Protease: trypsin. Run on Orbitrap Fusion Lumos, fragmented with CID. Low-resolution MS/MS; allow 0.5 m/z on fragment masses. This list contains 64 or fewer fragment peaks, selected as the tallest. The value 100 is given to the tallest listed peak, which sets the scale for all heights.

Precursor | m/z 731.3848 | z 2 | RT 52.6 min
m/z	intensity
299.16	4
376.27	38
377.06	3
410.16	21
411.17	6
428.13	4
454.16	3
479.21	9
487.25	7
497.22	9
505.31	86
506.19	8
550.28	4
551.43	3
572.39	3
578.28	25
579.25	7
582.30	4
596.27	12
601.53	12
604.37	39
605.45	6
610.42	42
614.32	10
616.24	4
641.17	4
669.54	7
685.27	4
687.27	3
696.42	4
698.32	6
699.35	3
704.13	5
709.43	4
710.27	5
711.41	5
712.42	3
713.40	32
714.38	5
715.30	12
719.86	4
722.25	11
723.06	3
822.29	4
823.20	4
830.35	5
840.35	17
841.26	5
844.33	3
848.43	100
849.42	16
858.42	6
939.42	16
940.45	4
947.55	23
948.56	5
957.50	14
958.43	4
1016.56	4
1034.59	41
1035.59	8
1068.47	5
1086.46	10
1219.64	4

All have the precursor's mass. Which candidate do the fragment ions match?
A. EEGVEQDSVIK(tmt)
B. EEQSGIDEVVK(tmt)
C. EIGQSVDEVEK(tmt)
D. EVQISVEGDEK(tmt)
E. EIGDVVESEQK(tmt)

C, namely EIGQSVDEVEK(tmt).

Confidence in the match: 99%
Peak identities:
- 376.27: y1
- 505.31: y2
- 604.37: y3
- 848.43: y5
- 947.55: y6
- 1034.59: y7
- 1219.64: y9
- 610.42: y9++
- 428.13: b4
- 614.32: b6
- 858.42: b8
- 957.50: b9
- 1086.46: b10
- 1016.56: y7-H2O
- 601.53: y9-H2O++
- 410.16: b4-H2O
- 497.22: b5-H2O
- 596.27: b6-H2O
- 711.41: b7-H2O
- 840.35: b8-H2O
- 939.42: b9-H2O
- 1068.47: b10-H2O
- 722.25: p-H2O++
- 506.19: y2 isotope
- 605.45: y3 isotope
- 849.42: y5 isotope
- 948.56: y6 isotope
- 958.43: b9 isotope
- 1035.59: y7 isotope